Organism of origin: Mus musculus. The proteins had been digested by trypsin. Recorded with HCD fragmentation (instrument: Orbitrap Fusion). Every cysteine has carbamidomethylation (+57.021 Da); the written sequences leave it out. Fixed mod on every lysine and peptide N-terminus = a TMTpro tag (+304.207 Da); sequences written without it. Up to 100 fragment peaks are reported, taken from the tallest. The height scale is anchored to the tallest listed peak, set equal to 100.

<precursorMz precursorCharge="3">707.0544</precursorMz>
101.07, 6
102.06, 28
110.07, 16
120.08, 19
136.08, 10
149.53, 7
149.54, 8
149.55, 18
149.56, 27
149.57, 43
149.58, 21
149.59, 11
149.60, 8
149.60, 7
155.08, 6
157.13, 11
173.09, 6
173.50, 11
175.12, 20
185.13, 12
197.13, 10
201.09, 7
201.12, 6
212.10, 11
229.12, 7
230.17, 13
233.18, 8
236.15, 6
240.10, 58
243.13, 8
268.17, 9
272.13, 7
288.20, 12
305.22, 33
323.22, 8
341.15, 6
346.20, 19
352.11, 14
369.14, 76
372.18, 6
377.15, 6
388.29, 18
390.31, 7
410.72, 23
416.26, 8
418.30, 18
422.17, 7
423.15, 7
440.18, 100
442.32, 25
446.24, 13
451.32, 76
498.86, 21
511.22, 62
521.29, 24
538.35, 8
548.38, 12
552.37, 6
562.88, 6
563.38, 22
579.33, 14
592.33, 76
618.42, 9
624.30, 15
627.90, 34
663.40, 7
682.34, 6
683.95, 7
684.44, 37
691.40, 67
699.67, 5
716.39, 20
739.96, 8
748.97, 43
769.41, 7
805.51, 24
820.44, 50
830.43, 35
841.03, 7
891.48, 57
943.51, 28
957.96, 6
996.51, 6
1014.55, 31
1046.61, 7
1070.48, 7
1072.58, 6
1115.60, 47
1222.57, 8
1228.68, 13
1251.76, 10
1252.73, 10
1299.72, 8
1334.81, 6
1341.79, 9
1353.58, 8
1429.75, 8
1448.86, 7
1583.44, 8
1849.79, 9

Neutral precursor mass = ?
By the relation M = (m/z − 1.00728) × 3, M is 2118.141 Da.

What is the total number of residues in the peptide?
The peptide has 16 residues.

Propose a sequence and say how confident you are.
* TDAVEALTALNHYQIR - very high, 99%

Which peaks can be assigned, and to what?
101.07 = immonium Q, 102.06 = immonium E, 110.07 = immonium H, 136.08 = immonium Y, 175.12 = y1, 288.20 = y2, 305.22 = cleaved tag, 416.26 = y3, 521.29 = b2, 579.33 = y4, 592.33 = b3, 663.40 = a4, 691.40 = b4, 716.39 = y5, 820.44 = b5, 830.43 = y6, 891.48 = b6, 943.51 = y7, 1014.55 = y8, 1115.60 = y9, 1228.68 = y10, 1299.72 = y11

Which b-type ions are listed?
b2, b3, b4, b5 and b6.